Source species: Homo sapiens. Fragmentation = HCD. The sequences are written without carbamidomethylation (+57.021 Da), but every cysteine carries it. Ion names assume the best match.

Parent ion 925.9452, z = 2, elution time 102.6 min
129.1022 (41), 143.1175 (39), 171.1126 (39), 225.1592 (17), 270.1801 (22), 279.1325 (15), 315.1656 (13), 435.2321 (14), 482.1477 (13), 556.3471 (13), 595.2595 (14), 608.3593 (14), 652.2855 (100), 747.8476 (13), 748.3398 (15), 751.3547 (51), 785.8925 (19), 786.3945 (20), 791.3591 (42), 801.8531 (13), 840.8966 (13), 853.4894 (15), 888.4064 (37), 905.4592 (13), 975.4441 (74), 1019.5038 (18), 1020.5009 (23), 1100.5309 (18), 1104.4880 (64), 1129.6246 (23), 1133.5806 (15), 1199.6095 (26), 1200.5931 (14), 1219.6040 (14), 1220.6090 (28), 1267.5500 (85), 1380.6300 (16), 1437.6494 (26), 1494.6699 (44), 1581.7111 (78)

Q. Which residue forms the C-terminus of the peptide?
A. Tyrosine, i.e. Y.

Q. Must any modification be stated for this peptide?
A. Negative.

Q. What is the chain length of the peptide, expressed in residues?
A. Residue count: 17.

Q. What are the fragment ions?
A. 279.1325 (y2) | 435.2321 (y3) | 595.2595 (y4) | 652.2855 (y5) | 751.3547 (y6) | 888.4064 (y7) | 975.4441 (y8) | 1104.4880 (y9) | 1267.5500 (y10) | 1380.6300 (y11) | 1437.6494 (y12) | 1494.6699 (y13) | 747.8476 (y13(2+)) | 1581.7111 (y14) | 791.3591 (y14(2+)) | 840.8966 (y15(2+)) | 171.1126 (b2) | 270.1801 (b3) | 1100.5309 (b11) | 1199.6095 (b12) | 143.1175 (a2) | 315.1656 (int(SGGL))

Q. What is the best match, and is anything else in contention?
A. GLVSGGLYESHVGCRPY
Reliability: 99%

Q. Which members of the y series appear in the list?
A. y2, y3, y4, y5, y6, y7, y8, y9, y10, y11, y12, y13, y14 and y15.

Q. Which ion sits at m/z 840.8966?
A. m/z 840.8966: y15(2+), the last 15 residues (VSGGLYESHVGCRPY), charge 2+.

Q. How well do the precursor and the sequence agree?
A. The m/z calculates to 925.9463, so the error is -1.2 ppm.

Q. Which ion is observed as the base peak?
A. m/z 652.2855 is due to y5, that is, the last 5 residues (GCRPY), charge 1+.